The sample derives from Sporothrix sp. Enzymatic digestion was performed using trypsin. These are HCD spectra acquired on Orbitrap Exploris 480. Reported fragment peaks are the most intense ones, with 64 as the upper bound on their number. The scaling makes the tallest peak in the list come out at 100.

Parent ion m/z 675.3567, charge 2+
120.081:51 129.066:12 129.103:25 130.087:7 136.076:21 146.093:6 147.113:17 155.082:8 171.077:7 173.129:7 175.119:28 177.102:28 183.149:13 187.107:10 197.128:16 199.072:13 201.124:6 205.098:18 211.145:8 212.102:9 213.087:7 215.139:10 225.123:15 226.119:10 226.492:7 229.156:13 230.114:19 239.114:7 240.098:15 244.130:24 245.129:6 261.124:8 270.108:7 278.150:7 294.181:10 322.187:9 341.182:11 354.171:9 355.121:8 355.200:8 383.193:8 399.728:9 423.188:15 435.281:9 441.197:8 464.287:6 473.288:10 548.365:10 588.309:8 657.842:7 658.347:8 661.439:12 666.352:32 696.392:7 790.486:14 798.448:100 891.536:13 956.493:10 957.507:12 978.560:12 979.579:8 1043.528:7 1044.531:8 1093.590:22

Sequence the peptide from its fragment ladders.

The 2+ precursor at m/z 675.3567 corresponds to a neutral mass of 1348.699 Da.

y series from the C-terminal end, starting value H2O + H+ (19.018):
y1 175.119: +156.101 = R
y2 322.187: +147.068 = F
y4 548.365: +226.178 = a mass that would fit L/I + L/I
y5 661.439: +113.074 = L/I
y6 790.486: +129.047 = E
y7 891.536: +101.050 = T
y8 978.560: +87.024 = S
y9 1093.590: +115.030 = D
Last y -> MH+ (whole peptide): 256.12 = a mass that would fit Q + Q

These steps get as far as <256.12>DSTEL<226.178>FR, leaving the gaps open. L stands for leucine or isoleucine, which have the same mass.

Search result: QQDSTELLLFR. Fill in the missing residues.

QQ weighs 256.117, for the gap of 256.12.
LL weighs 226.168, for the gap of 226.178.
Peptide mass: 1348.699 Da (calculated).

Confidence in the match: 99%
Peaks accounted for: 120.081 = imm. F, 175.119 = y1, 239.114 = b2-H2O, 240.098 = b2-NH3, 322.187 = y2, 355.121 = b3-NH3, 548.365 = y4, 661.439 = y5, 666.352 = p-H2O^2, 790.486 = y6, 891.536 = y7, 978.560 = y8, 1093.590 = y9